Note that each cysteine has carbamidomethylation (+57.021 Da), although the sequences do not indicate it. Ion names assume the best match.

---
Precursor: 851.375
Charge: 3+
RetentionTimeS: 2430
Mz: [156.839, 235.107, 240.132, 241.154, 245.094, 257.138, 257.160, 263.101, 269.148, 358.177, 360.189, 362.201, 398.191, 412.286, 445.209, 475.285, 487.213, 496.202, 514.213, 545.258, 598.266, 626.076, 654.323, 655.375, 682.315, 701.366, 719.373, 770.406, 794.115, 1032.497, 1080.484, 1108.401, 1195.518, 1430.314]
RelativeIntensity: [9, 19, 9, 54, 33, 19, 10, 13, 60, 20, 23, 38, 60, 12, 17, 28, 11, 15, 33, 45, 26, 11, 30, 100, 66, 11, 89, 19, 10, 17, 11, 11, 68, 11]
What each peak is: 235.107 = internal DF-CO | 241.154 = a2 | 245.094 = internal PM[Oxidation] | 257.160 = y2-H2O | 263.101 = internal DF | 269.148 = b2 | 358.177 = internal PM[Oxidation]L | 360.189 = y6++ | 362.201 = y3 | 398.191 = b3 | 445.209 = internal PM[Oxidation]LS | 475.285 = y4 | 514.213 = internal PATED | 545.258 = b4 | 598.266 = b10++ | 654.323 = a5 | 655.375 = y6-CH4SO | 682.315 = b5 | 701.366 = y6-H2O | 719.373 = y6 | 770.406 = y7-CH4SO | 1032.497 = y9-CH4SO | 1195.518 = b10
Ranked matches:
  [Delta:H(2)C(2)]-IEEFHPATEDFNDFDPM[Oxidation]LSQK: 35%

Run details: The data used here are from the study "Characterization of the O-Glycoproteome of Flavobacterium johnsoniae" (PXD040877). The sample is from Flavobacterium johnsoniae UW101. Sample details: strain: UW101; material: soluble fraction; extract: SDS-PAGE gel bands, trypsin digest. Digestion: trypsin. These spectra were measured on Orbitrap Fusion Lumos.